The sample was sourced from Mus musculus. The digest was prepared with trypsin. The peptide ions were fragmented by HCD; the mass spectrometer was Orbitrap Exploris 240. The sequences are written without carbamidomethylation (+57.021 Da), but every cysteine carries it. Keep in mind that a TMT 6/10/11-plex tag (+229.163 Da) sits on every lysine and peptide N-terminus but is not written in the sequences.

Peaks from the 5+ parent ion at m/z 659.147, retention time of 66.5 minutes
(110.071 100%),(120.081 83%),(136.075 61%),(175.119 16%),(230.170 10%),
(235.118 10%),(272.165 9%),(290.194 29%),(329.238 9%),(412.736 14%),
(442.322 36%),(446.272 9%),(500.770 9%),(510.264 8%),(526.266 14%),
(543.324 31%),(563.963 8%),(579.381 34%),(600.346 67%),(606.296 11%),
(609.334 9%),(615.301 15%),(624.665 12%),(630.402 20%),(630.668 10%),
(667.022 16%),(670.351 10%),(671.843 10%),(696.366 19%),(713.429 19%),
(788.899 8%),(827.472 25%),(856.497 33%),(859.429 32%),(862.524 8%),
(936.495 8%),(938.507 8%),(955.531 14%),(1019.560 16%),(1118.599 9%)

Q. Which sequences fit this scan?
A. VLHMNTGSCLPHLLSHFYQNLGPGTIR
Posterior probability: 99%

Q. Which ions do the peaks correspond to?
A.
110.071: imm H
120.081: imm F
600.346: y(6)
136.075: imm Y
442.322: b(2)
579.381: b(3)
543.324: y(5)
290.194: b(3)(2+)
827.472: y(8)
713.429: y(7)
175.119: y(1)
615.301: b(9)(2+)
526.266: b(12)(3+)
412.736: b(5)(2+)
955.531: y(9)
606.296: b(9)-H2O(2+)
230.170: whole tag
630.668: b(15)(3+)
235.118: int(PH)
671.843: b(10)(2+)
1118.599: y(10)
329.238: b(1)
446.272: y(4)
272.165: y(5)(2+)
563.963: b(13)(3+)
788.899: b(12)(2+)
938.507: y(9)-NH3
936.495: b(15)-H2O(2+)

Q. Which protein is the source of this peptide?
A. Alpha-2-antiplasmin (Serpinf2, Q61247), residues 135 to 161.

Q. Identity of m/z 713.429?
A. m/z 713.429 is identified as y(7), representing the last 7 residues (LGPGTIR), charge 1+.